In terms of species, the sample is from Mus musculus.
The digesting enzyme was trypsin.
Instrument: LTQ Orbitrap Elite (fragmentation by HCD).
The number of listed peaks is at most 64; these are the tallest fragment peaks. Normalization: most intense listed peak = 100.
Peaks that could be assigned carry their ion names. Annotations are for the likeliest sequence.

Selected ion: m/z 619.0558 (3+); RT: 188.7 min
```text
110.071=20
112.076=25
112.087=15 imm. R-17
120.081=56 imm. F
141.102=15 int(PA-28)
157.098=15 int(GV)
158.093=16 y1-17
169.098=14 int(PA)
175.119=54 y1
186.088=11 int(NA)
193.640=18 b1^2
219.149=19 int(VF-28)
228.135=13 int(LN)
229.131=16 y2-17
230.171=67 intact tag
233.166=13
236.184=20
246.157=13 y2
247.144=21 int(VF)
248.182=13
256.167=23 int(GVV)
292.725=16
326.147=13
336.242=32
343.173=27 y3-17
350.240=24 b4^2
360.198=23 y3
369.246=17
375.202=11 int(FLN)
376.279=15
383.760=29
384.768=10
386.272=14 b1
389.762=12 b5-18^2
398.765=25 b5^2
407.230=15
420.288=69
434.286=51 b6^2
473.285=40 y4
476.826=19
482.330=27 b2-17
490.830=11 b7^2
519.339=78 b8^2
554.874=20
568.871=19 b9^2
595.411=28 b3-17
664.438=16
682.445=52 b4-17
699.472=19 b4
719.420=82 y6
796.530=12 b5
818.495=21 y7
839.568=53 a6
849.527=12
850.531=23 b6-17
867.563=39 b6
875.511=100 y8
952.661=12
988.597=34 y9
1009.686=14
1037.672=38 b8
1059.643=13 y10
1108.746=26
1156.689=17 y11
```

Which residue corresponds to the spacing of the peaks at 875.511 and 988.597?
The gap is 113.086, which matches leucine or isoleucine (L/I), residue mass 113.084.

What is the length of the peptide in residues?
Residues: 15.

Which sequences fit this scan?
[TMT6plex]-RLLSPALGVVFLNAR (0.99)

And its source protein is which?
Microtubule-associated protein 1S (Map1s, Q8C052), residues 321 to 335.